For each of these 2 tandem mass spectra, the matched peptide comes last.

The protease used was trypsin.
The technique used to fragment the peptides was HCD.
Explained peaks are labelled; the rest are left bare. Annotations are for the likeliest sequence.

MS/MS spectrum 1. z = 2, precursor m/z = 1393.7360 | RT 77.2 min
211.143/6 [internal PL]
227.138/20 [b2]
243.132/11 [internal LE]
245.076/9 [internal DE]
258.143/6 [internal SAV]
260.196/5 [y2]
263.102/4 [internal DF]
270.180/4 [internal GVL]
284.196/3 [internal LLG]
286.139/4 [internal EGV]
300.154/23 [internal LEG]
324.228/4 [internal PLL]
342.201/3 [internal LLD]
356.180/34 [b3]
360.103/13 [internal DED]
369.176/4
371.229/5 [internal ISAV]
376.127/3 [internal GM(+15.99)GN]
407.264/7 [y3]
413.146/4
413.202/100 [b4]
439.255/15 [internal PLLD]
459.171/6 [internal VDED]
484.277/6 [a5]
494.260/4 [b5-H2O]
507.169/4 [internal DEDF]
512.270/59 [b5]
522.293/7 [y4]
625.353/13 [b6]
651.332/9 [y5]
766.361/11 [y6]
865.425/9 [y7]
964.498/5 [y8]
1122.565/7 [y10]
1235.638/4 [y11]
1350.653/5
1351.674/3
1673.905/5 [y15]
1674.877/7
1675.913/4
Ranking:
- (+42.01)-ALEGVLLGM(+15.99)GNPLLDISAVVDEDFLK (confidence 0.99)
Precursor neutral mass: 2785.457 Da

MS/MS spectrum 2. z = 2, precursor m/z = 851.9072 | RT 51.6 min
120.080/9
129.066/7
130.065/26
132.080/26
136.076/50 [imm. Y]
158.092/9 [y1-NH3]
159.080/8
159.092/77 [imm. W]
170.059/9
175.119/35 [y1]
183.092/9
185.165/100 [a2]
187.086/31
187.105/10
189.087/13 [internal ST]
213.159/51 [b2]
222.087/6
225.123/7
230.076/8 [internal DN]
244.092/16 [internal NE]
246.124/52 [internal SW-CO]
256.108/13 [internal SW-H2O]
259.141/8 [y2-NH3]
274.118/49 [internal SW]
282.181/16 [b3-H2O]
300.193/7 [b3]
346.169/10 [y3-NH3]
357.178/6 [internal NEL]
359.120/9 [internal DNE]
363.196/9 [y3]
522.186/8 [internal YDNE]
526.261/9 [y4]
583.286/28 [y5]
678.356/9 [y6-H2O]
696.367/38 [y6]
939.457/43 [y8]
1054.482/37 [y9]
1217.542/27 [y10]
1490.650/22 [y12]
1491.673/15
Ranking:
- LVSWYDNELGYSTR (confidence 0.99)
Precursor neutral mass: 1701.800 Da